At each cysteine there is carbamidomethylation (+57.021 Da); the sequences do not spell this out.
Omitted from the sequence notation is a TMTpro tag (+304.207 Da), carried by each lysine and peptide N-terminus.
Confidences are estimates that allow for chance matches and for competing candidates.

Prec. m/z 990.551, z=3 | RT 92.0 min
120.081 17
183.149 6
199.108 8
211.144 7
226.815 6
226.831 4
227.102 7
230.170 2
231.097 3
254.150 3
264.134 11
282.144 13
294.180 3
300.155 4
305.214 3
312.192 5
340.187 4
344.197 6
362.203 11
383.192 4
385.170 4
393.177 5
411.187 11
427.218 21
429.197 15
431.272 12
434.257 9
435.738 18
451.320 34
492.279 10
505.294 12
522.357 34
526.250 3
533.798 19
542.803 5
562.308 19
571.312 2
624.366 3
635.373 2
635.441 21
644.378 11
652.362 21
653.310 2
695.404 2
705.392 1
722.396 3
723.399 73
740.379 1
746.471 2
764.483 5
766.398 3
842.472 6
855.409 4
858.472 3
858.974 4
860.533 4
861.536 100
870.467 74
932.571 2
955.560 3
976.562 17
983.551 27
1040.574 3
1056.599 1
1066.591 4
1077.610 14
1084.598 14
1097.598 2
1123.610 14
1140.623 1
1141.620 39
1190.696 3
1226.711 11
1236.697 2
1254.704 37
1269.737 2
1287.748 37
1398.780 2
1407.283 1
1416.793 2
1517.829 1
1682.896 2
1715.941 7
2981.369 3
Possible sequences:
1. EAFAFLTGLPTTEPLTDPELAK (firm)
Molecular formula: C125[13C]14H219N25[15N]4O41; Calculated monoisotopic mass: 2968.6294 Da; Share of listed intensity explained: 82%; Bonds covered: 20 of 21; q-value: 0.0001; From protein: Transporter (B9G79_14060, A0A1Z3NAW0); Location: 206-227; Species: Bdellovibrio bacteriovorus; Order not fixed by the main ion series: P10-T11
Peaks accounted for:
  120.081 imm F
  183.149 int LP-CO
  199.108 int PT
  211.144 int LP
  227.102 int EP
  231.097 int TE
  282.144 int PTT-H2O
  294.180 int LPT-H2O
  300.155 int PTT
  305.214 whole tag
  312.192 int LPT
  340.187 int EPL
  427.218 int PLTD
  429.197 int PTTE
  431.272 y5++
  434.257 b1
  451.320 y1
  505.294 b2
  522.357 y2
  526.250 int PTTEP
  624.366 a3
  635.373 y9-H2O++
  635.441 y3
  644.378 y9++
  652.362 b3
  653.310 int PLTDPE
  695.404 a4
  705.392 b4-H2O
  723.399 b4
  746.471 y4-H2O
  764.483 y4
  842.472 a5
  858.472 y13++
  858.974 y13++ isotope
  861.536 y5
  870.467 b5
  955.560 a6
  976.562 y6
  983.551 b6
  1056.599 a7
  1066.591 b7-H2O
  1077.610 y7
  1084.598 b7
  1123.610 b8-H2O
  1141.620 b8
  1190.696 y8
  1226.711 a9
  1236.697 b9-H2O
  1254.704 b9
  1269.737 y9-H2O
  1287.748 y9
  1398.780 y10-H2O
  1416.793 y10
  1517.829 y11
  1682.896 b13
  1715.941 y13

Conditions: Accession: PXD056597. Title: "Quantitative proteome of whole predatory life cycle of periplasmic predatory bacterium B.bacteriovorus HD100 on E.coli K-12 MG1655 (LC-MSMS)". Material from Bdellovibrio bacteriovorus HD100 was analysed. Experimental condition: strain: HD100 and K-12 MG1655; material: cell pellet; genotype: wild type; medium: Ca/HEPES buffer. Proteins were proteolysed with trypsin. Instrument = Orbitrap Fusion Lumos.